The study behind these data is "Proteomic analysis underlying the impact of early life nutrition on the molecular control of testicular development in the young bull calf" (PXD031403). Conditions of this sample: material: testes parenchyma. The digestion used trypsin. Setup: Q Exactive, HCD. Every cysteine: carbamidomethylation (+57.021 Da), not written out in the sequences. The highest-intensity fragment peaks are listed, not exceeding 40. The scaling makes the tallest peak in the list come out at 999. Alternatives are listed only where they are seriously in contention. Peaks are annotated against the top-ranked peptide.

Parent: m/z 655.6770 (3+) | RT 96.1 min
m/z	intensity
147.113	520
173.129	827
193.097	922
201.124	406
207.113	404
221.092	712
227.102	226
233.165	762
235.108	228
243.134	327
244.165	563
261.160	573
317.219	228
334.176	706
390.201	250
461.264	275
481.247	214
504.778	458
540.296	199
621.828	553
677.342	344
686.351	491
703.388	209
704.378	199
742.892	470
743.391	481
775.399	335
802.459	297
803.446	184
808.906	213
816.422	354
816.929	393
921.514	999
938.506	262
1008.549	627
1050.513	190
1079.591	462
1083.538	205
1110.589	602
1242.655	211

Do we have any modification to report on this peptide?
No, none.

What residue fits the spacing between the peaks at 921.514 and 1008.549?
Gap 87.035: serine (S), residue mass 87.032.

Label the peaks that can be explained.
147.113 is y1, 317.219 is y3, 921.514 is y9, 461.264 is y9²⁺, 1008.549 is y10, 504.778 is y10²⁺, 1079.591 is y11, 540.296 is y11²⁺, 1242.655 is y12, 621.828 is y12²⁺, 686.351 is y13²⁺, 742.892 is y14²⁺, 816.422 is y15²⁺, 221.092 is b2, 334.176 is b3, 481.247 is b4, 677.342 is y13-H2O²⁺, 193.097 is a2, 207.113 is internal-YA-CO, 233.165 is internal-IF-CO, 235.108 is internal-YA, 243.134 is internal-LE, 261.160 is internal-IF, 390.201 is internal-FLE, 743.391 is y14²⁺ isotope, 816.929 is y15²⁺ isotope

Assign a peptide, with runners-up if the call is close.
1. GYIFLEYASPAHALDAVK - confident

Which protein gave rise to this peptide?
Eukaryotic translation initiation factor 3 subunit B (EIF3B, A7MB16), residues 203 to 220.

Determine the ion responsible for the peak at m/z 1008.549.
That peak, m/z 1008.549, is y10: the last 10 residues (SPAHALDAVK), charge 1+.

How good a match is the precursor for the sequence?
That is an error of +2.4 ppm, since the calculated m/z is 655.6754.

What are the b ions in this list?
b2, b3 and b4.